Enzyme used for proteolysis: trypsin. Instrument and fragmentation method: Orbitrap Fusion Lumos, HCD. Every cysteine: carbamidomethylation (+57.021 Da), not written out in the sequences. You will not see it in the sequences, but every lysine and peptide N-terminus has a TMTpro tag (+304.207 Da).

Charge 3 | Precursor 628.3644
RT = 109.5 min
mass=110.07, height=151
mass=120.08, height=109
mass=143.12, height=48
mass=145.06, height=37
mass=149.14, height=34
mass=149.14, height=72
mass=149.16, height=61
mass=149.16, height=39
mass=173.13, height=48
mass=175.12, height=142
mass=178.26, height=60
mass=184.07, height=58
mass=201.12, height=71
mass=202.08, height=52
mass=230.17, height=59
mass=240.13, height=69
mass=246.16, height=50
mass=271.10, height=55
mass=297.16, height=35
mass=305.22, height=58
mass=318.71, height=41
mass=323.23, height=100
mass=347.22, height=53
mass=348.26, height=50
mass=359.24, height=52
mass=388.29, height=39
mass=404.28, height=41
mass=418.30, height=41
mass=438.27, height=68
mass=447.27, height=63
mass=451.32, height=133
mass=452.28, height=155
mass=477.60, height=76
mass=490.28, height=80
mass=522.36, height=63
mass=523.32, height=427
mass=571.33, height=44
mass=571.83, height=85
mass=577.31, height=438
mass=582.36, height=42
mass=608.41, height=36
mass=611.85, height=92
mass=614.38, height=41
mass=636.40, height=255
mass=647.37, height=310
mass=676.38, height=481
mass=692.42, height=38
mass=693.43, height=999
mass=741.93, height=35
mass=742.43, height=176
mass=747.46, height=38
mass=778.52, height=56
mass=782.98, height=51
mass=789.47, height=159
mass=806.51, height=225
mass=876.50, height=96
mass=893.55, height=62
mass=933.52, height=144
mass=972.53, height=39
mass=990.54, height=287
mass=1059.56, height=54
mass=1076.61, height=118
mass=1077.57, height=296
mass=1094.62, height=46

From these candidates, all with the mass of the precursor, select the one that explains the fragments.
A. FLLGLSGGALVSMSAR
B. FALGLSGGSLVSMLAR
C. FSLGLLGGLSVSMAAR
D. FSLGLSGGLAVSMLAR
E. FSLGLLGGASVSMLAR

Answer B: FALGLSGGSLVSMLAR. Matches (b and y ions) = 3 for A, 18 for B, 3 for C, 7 for D and 7 for E.

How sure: 0.99
Interpreted peaks:
| m/z | ion |
|---|---|
| 120.08 | immonium F |
| 145.06 | internal SG |
| 173.13 | internal LS-CO |
| 175.12 | y1 |
| 184.07 | internal SGG-H2O |
| 201.12 | internal LS |
| 202.08 | internal SGG |
| 246.16 | y2 |
| 305.22 | intact tag |
| 359.24 | y3 |
| 452.28 | b1 |
| 490.28 | y4 |
| 523.32 | b2 |
| 577.31 | y5 |
| 608.41 | a3 |
| 636.40 | b3 |
| 676.38 | y6 |
| 693.43 | b4 |
| 778.52 | a5 |
| 789.47 | y7 |
| 806.51 | b5 |
| 876.50 | y8 |
| 893.55 | b6 |
| 933.52 | y9 |
| 972.53 | y10-H2O |
| 990.54 | y10 |
| 1059.56 | y11-H2O |
| 1076.61 | b9-H2O |
| 1077.57 | y11 |
| 1094.62 | b9 |